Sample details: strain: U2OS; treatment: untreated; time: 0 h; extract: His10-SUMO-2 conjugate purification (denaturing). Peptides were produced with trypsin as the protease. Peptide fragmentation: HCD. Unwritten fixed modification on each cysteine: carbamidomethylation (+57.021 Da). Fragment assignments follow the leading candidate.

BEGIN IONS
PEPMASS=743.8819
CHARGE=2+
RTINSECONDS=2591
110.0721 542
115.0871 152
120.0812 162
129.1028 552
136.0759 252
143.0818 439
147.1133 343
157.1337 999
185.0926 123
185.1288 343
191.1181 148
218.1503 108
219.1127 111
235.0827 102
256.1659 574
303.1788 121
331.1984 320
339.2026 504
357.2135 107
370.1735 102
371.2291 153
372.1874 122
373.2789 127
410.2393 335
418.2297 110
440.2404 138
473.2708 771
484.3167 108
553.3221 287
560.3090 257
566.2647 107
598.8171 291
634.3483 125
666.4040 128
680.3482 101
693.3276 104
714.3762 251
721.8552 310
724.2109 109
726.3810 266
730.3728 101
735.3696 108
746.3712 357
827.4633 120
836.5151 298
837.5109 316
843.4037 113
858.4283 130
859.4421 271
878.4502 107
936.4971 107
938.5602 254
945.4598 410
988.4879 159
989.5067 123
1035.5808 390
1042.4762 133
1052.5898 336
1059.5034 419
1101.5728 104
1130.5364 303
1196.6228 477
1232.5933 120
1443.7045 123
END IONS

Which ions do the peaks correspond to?
a1+ = 115.0871, y1-H2O+ = 129.1028, b1+ = 143.0818, y1+ = 147.1133, y2+ = 218.1503, b2+ = 256.1659, b3-H2O+ = 339.2026, b3+ = 357.2135, b4-H2O+ = 410.2393, y5+ = 473.2708, y6+ = 560.3090, y8-H2O+ = 726.3810, prec-NH3++ = 735.3696, y9+ = 858.4283, y10+ = 945.4598, y11-NH3+ = 1042.4762, y11+ = 1059.5034, y12+ = 1130.5364

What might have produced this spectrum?
[Carbamyl]-VLTANSNPSSPSAAK - 0.99

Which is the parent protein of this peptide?
MRG/MORF4L-binding protein (MRGBP, Q9NV56), residues 186 to 200.

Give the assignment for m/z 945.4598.
The signal at m/z 945.4598 is annotated y10+: the last 10 residues (SNPSSPSAAK), charge 1+.

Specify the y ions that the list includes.
y1, y2, y5, y6, y9, y10, y11 and y12.